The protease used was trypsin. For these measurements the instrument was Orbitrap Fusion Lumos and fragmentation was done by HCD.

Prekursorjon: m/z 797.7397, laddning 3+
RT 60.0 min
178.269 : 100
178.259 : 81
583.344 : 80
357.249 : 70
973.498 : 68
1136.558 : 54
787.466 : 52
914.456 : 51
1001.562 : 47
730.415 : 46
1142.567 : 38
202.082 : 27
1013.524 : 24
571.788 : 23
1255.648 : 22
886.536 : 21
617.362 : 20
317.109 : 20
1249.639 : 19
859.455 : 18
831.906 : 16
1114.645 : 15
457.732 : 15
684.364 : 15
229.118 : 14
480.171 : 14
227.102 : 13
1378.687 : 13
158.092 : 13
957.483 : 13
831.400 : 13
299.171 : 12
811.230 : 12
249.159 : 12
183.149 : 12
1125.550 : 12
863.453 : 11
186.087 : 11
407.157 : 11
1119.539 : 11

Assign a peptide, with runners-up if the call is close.
NALKQETEVELYNEFPEPIK (99%)

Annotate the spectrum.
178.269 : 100 n/a
178.259 : 81 n/a
583.344 : 80 y5+
357.249 : 70 y3+
973.498 : 68 y8+
1136.558 : 54 y9+
787.466 : 52 n/a
914.456 : 51 b8+
1001.562 : 47 n/a
730.415 : 46 y6+
1142.567 : 38 b10+
202.082 : 27 n/a
1013.524 : 24 b9+
571.788 : 23 b10++
1255.648 : 22 b11+
886.536 : 21 n/a
617.362 : 20 n/a
317.109 : 20 n/a
1249.639 : 19 y10+
859.455 : 18 y7+
831.906 : 16 b14++ isotope
1114.645 : 15 n/a
457.732 : 15 b8++
684.364 : 15 b6+
229.118 : 14 internal EV
480.171 : 14 n/a
227.102 : 13 internal PE
1378.687 : 13 y11+
158.092 : 13 a2+
957.483 : 13 n/a
831.400 : 13 b14++
299.171 : 12 b3+
811.230 : 12 n/a
249.159 : 12 n/a
183.149 : 12 n/a
1125.550 : 12 b10-NH3+
863.453 : 11 n/a
186.087 : 11 b2+
407.157 : 11 internal YNE
1119.539 : 11 y9-NH3+